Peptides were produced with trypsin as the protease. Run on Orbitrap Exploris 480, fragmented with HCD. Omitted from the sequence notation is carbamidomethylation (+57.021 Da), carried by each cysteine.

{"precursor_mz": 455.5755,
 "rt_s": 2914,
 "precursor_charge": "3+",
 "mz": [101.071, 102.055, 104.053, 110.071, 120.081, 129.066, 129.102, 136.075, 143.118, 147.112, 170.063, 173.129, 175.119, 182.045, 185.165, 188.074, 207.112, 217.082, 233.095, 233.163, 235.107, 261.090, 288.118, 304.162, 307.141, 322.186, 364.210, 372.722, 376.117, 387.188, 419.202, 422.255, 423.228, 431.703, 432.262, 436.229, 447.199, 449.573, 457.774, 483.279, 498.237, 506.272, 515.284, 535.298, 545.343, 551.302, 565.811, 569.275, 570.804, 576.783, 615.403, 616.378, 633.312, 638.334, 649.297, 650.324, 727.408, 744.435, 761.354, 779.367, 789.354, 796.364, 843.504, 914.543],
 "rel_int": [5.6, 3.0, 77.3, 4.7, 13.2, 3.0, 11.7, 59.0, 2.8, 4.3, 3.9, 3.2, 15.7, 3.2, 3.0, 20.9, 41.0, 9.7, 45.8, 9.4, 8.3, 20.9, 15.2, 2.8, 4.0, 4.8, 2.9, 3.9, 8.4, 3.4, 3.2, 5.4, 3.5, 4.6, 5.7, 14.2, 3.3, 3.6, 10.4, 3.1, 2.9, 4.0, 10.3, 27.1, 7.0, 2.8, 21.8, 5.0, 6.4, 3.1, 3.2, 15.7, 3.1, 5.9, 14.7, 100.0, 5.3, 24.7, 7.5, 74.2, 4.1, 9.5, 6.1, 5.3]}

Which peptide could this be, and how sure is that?
AYTDAVQAIKER - 99%

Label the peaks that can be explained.
  175.12 y1
  304.16 y2
  545.34 y4
  616.38 y5
  744.44 y6
  372.72 y6 2+
  843.50 y7
  422.26 y7 2+
  914.54 y8
  457.77 y8 2+
  515.28 y9 2+
  565.81 y10 2+
  235.11 b2
  727.41 y6-NH3
  364.21 y6-NH3 2+
  638.33 y11-H2O 2+
  207.11 a2
  449.57 parent-H2O 3+
  288.12 int TDA
  387.19 int TDAV
  101.07 Q immonium
  102.06 E immonium
  136.08 Y immonium
Likely co-fragmented peptide: MEDVNFR/2 at m/z 455.71, with b2 261.09, y2 322.19, b3 376.12, y3 436.23, y4 535.30, y5 650.32, y6 779.37